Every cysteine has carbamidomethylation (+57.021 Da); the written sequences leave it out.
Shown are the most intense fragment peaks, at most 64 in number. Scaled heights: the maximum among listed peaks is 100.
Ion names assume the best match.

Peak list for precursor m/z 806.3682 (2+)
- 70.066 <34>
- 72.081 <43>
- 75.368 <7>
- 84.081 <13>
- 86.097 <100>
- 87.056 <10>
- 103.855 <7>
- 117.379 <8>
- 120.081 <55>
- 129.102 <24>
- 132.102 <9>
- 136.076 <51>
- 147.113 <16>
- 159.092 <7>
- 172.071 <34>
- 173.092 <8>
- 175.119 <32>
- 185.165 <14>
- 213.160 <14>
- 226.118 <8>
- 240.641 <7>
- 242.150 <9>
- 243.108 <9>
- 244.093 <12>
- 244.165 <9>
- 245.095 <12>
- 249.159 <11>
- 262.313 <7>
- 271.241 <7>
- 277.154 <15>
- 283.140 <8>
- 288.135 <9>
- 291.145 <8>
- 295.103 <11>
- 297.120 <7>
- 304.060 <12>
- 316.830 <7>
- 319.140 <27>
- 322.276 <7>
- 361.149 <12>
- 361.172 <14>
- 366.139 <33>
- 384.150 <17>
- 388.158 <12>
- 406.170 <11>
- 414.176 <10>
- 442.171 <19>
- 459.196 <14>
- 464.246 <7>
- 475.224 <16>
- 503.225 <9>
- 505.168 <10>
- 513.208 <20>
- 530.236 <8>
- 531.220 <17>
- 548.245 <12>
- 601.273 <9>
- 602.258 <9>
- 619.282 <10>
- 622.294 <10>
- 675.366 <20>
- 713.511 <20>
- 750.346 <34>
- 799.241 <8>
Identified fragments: 87.056 = immonium N, 120.081 = immonium F, 159.092 = immonium W, 172.071 = b2, 175.119 = y1, 291.145 = a3, 319.140 = b3, 388.158 = b4-H2O, 406.170 = b4, 459.196 = b5-H2O, 475.224 = y4, 530.236 = b6-H2O, 531.220 = b6-NH3, 548.245 = b6, 601.273 = b7-H2O, 602.258 = b7-NH3, 619.282 = b7, 622.294 = y5, 750.346 = y7
Sequence: GNFSAAAGWGAFNADR, 0.99
Modified residues: none | Chemical formula: C71H98N22O22 | Precursor mass error: -0.5 ppm | Cleavages seen: 9 of 15 | Observed mass: 1610.722 Da

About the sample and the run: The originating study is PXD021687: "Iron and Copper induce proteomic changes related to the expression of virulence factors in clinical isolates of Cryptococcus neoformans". The sample derives from Cryptococcus neoformans VNI. Recorded for this sample: strain: clinical isolate 2807 (VNI); material: cytoplasmic protein extract of yeast cells; medium: minimal medium. Proteins were proteolysed with trypsin. The mass spectrometer was Q Exactive HF.